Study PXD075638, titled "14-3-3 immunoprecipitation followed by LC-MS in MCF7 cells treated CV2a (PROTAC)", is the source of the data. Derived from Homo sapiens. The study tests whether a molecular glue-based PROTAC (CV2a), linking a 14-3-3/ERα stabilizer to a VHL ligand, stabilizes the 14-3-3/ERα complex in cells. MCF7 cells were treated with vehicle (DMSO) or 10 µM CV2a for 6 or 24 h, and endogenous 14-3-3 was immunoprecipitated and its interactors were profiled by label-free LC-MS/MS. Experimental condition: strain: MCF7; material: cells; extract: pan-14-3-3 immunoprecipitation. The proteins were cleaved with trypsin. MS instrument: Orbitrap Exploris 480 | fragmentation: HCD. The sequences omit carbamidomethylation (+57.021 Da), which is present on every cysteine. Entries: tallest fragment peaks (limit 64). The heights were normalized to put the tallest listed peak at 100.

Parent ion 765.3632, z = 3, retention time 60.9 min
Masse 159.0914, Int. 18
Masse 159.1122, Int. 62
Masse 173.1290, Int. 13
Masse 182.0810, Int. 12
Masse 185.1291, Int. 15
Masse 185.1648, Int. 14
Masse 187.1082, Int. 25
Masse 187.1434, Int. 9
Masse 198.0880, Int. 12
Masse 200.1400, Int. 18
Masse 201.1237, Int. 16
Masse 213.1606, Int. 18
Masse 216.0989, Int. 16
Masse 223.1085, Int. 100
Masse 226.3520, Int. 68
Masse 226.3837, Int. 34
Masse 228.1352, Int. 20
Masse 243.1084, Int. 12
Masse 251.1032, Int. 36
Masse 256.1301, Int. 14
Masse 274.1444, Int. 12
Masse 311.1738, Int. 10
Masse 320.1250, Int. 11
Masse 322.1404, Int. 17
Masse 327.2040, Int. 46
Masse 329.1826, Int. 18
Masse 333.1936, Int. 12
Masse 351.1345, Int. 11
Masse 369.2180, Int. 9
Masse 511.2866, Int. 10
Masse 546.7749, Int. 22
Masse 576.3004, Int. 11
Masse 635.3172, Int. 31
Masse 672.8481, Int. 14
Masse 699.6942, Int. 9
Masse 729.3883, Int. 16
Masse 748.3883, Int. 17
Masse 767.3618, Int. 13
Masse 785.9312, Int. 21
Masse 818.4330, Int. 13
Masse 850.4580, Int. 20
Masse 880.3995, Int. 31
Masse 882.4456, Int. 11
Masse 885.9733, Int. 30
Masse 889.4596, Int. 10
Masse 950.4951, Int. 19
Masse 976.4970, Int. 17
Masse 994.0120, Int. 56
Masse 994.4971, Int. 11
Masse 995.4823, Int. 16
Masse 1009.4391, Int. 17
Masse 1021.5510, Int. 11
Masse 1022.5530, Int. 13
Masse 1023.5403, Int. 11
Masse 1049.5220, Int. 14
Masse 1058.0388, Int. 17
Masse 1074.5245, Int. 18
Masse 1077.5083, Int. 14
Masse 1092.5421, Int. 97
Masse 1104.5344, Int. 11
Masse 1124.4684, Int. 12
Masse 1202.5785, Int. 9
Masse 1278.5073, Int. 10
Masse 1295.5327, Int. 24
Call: SVSIQNITGVGNDENMSNTWK (confidence 0.90)
Elemental formula: C95H152N28O36S; Monoisotopic mass: 2293.0645 Da; Explained intensity: 22%; Backbone bonds with an ion: 8 of 20; Protein's organism: Homo sapiens; Precursor neutral mass: 2293.068 Da
Peak annotations:
imm. W	159.0914
a2+	159.1122
b2+	187.1082
b3-H2O+	256.1301
b3+	274.1444
SIQ-H2O internal	311.1738
SIQ internal	329.1826
y2+	333.1936
b4-H2O+	369.2180
y5+	635.3172
y7+	880.3995
y8+	1009.4391
y9+	1124.4684
y11-NH3+	1278.5073
y11+	1295.5327